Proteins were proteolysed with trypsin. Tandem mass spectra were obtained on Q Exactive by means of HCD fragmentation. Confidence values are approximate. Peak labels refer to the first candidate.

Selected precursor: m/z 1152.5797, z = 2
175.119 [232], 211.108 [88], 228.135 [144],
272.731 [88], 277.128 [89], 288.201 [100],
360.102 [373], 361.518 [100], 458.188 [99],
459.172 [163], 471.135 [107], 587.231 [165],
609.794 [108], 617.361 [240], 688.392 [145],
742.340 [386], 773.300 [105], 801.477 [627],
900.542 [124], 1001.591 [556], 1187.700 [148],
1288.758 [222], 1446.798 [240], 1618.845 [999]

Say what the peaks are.
| m/z | ion |
|---|---|
| 175.12 | y1 |
| 288.20 | y2 |
| 617.36 | y5 |
| 688.39 | y6 |
| 801.48 | y7 |
| 900.54 | y8 |
| 1001.59 | y9 |
| 1187.70 | y11 |
| 1288.76 | y12 |
| 1446.80 | y14 |
| 1618.85 | y16 |
| 228.14 | b2 |
| 458.19 | b4 |
| 587.23 | b5 |
| 211.11 | b2-NH3 |
| 360.10 | int(DDE) |
| 459.17 | int(DDEV) |

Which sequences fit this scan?
VQDDEVGDGTTSVTVLASELLR
Reliability: firm

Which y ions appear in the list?
y1, y2, y5, y6, y7, y8, y9, y11, y12, y14 and y16.

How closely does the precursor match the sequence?
Using the theoretical m/z of 1152.5819, one obtains an error of -1.9 ppm.

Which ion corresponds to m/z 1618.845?
m/z 1618.845 is identified as y16, representing the last 16 residues (GDGTTSVTVLASELLR), charge 1+.

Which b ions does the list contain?
b2, b4 and b5.